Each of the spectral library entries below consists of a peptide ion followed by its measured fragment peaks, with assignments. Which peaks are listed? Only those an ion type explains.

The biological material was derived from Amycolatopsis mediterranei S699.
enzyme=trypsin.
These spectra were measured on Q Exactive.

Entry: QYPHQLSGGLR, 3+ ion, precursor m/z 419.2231
```
730.4214 : 51 (y7)
713.3884 : 12 (y7-NH3)
637.2692 : 23 (b5-NH3)
602.3584 : 60 (y6)
509.2141 : 14 (b4-NH3)
508.2306 : 24 (b4-H2O)
489.2773 : 100 (y5)
482.7703 : 23 (y9^2)
434.2430 : 32 (y8^2)
402.2456 : 60 (y4)
363.1760 : 22 (int(PHQ))
345.2247 : 16 (y3)
318.6475 : 31 (b5-H2O^2)
274.1186 : 24 (b2-H2O)
264.1337 : 25 (a2)
258.1455 : 16 (int(LSG))
240.1336 : 15 (int(LSG-H2O))
175.1190 : 95 (y1)
158.0919 : 16 (y1-NH3)
136.0757 : 56 (imm Y)
110.0715 : 51 (imm H)
101.0712 : 49 (a1)
```
ID confidence: 0.99

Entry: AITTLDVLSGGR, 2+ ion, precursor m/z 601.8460
```
1018.5518 : 55 (y10)
1000.5472 : 2 (y10-H2O)
917.5051 : 40 (y9)
816.4557 : 42 (y8)
703.3730 : 80 (y7)
686.3525 : 2 (y7-NH3)
588.3442 : 37 (y6)
489.2764 : 39 (y5)
431.2123 : 8 (int(TTLD))
387.2224 : 2 (b4)
376.1933 : 27 (y4)
369.2148 : 19 (b4-H2O)
359.1662 : 3 (y4-NH3)
330.1653 : 3 (int(TLD))
289.1617 : 11 (y3)
286.1759 : 9 (b3)
268.1653 : 6 (b3-H2O)
258.1448 : 3 (int(LSG))
240.1344 : 2 (int(LSG-H2O))
215.1391 : 12 (int(IT))
203.1019 : 12 (int(TT))
201.1236 : 2 (int(LS))
197.1287 : 5 (int(IT-H2O))
187.1446 : 6 (int(IT-CO))
185.1283 : 48 (b2)
185.0917 : 17 (int(TT-H2O))
175.1211 : 3 (y1)
175.1075 : 7 (int(TT-CO))
158.0921 : 2 (y1-NH3)
157.1334 : 88 (a2)
86.0969 : 100 (imm L/I)
```
ID confidence: 0.90

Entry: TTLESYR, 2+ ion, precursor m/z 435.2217
```
768.3875 : 11 (y6)
667.3396 : 100 (y5)
554.2550 : 81 (y4)
537.2266 : 2 (y4-NH3)
536.2423 : 9 (y4-H2O)
425.2121 : 38 (y3)
408.1872 : 3 (y3-NH3)
338.1799 : 4 (y2)
334.1736 : 2 (y5^2)
321.1541 : 3 (y2-NH3)
298.1753 : 6 (b3-H2O)
203.1022 : 32 (b2)
185.0918 : 16 (b2-H2O)
175.1192 : 32 (y1)
158.0923 : 11 (y1-NH3)
136.0753 : 12 (imm Y)
112.0868 : 3 (imm R-NH3)
102.0549 : 9 (imm E)
86.0968 : 92 (imm L/I)
84.0448 : 14 (imm E-H2O)
74.0605 : 45 (a1)
```
ID confidence: 0.99

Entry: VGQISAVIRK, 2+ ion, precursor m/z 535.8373
```
786.5170 : 59 (y7)
673.4349 : 100 (y6)
586.4065 : 23 (y5)
515.3650 : 16 (y4)
486.3011 : 22 (y9^2)
477.7863 : 4 (y9-NH3^2)
449.2796 : 18 (y8-NH3^2)
448.7857 : 11 (y8-H2O^2)
416.2983 : 13 (y3)
285.1549 : 74 (b3)
242.1487 : 7 (int(QI))
214.1547 : 3 (int(QI-CO))
186.0869 : 18 (int(GQ))
157.0970 : 16 (b2)
147.1125 : 6 (y1)
129.1019 : 39 (a2)
101.0711 : 44 (imm Q)
86.0969 : 49 (imm L/I)
84.0811 : 14 (imm K-NH3)
84.0446 : 13 (imm Q-NH3)
```
ID confidence: 0.99